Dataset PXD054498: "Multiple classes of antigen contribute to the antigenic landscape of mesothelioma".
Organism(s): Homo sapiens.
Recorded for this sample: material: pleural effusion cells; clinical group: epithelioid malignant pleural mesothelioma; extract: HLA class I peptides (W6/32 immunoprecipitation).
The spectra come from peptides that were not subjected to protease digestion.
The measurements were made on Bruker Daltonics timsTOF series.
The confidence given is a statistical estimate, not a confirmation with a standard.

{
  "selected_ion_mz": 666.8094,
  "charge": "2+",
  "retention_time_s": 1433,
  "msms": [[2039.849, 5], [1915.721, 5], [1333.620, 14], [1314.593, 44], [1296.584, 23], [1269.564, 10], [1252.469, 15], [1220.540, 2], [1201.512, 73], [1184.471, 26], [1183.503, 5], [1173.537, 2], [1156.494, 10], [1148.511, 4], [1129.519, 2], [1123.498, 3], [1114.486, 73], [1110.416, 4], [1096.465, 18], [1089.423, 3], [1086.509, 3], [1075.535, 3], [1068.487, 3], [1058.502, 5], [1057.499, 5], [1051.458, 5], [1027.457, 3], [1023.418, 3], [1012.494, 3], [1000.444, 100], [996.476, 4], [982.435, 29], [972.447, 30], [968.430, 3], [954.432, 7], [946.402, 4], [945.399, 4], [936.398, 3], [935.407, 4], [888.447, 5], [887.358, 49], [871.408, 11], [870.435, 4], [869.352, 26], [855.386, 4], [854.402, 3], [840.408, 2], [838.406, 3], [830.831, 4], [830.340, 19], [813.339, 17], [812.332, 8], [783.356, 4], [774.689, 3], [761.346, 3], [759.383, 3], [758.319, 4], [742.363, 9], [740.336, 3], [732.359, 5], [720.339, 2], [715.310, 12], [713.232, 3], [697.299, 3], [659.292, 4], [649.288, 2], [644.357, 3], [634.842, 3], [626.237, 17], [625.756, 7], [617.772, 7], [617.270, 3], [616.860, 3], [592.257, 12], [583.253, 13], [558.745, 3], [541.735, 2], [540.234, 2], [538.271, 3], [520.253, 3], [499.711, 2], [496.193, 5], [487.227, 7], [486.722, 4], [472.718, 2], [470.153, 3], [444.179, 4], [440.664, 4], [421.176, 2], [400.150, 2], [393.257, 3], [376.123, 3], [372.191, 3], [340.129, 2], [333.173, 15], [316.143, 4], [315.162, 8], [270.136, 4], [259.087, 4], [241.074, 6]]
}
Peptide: EEWRGGDGINSI (confidence 99%)
Mods: none
Matched intensity: 60%
Backbone bonds with an ion: 9 of 11
Source protein: Procollagen-lysine,2-oxoglutarate 5-dioxygenase 2 (PLOD2, O00469)
Protein positions: 73-84
Taxon: Homo sapiens
Measured neutral mass: 1331.604 Da
Residues whose order the peaks leave open: none
Explained peaks: b2 at 259.09; y3-H2O at 315.16; y3-NH3 at 316.14; y3 at 333.17; internal GINS at 372.19; b8(2+) at 444.18; b4-H2O at 583.25; b11-H2O(2+) at 592.26; b6-H2O at 697.30; b6 at 715.31; y8 at 732.36; b7-H2O at 812.33; b7 at 830.34; b8-H2O at 869.35; y9-H2O at 870.44; y9-NH3 at 871.41; b8 at 887.36; y9 at 888.45; a9 at 972.45; b9-H2O at 982.44; b9 at 1000.44; y10-NH3 at 1057.50; y10-NH3 13C at 1058.50; b10-H2O at 1096.47; b10 at 1114.49; b11-H2O at 1183.50; b11-NH3 at 1184.47; b11 at 1201.51